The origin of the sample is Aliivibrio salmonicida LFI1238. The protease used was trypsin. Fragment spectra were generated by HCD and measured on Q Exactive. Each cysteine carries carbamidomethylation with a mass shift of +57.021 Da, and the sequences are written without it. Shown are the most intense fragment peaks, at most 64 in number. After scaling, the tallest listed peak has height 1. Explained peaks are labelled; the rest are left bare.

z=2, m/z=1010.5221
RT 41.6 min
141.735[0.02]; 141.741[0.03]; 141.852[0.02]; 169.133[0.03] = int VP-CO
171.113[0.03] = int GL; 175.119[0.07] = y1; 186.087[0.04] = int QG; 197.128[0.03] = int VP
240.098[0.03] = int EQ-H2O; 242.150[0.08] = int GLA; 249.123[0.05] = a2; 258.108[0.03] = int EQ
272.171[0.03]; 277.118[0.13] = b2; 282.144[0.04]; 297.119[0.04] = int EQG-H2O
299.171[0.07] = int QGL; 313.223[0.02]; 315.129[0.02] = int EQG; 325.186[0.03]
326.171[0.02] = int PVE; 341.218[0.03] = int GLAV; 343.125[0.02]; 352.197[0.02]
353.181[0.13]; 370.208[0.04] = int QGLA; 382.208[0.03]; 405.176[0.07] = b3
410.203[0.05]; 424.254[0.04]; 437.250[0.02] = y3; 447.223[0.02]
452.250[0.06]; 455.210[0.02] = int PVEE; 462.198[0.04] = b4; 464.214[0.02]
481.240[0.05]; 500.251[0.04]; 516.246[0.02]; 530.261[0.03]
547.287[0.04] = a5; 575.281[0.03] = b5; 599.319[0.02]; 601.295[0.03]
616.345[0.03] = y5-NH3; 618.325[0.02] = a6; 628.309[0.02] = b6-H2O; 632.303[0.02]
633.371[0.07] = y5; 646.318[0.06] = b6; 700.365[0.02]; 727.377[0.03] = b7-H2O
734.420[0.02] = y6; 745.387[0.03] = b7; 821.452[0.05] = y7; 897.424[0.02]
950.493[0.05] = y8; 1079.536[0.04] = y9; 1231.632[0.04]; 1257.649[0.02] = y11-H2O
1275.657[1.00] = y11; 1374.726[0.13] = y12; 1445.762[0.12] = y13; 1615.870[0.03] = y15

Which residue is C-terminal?
It is arginine (R).

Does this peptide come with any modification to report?
No reportable modification.

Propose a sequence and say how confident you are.
FEQGLAVPVEESTPVYVR - 0.99

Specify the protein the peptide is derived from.
tRNA threonylcarbamoyladenosine biosynthesis protein TsaB (VSAL_I0910, B6EI13), residues 204 to 221.

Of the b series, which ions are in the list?
b2, b3, b4, b5, b6 and b7.